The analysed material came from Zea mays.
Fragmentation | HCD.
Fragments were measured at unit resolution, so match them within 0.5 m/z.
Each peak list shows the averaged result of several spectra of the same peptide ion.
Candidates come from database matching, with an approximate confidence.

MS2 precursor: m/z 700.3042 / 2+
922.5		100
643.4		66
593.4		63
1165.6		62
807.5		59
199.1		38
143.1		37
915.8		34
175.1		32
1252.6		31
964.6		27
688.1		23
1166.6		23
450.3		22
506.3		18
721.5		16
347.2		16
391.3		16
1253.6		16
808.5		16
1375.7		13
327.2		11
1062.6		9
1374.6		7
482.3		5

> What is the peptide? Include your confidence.
1) FSGWDTLSDEDK, almost certain, 99%

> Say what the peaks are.
391.3 [y3]; 506.3 [y4]; 807.5 [y7]; 922.5 [y8]; 1165.6 [y10]; 1252.6 [y11]; 450.3 [a4]; 593.4 [y5 or b5]; 808.5 [y7 M+1]; 1166.6 [y10 M+1]

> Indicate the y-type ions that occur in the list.
y3, y4, y7, y8, y10 and y11.

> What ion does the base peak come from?
m/z 922.5 is assigned as y8, that is, the last 8 residues (DTLSDEDK), charge 1+.

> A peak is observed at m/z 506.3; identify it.
The signal at m/z 506.3 is annotated y4: the last 4 residues (DEDK), charge 1+.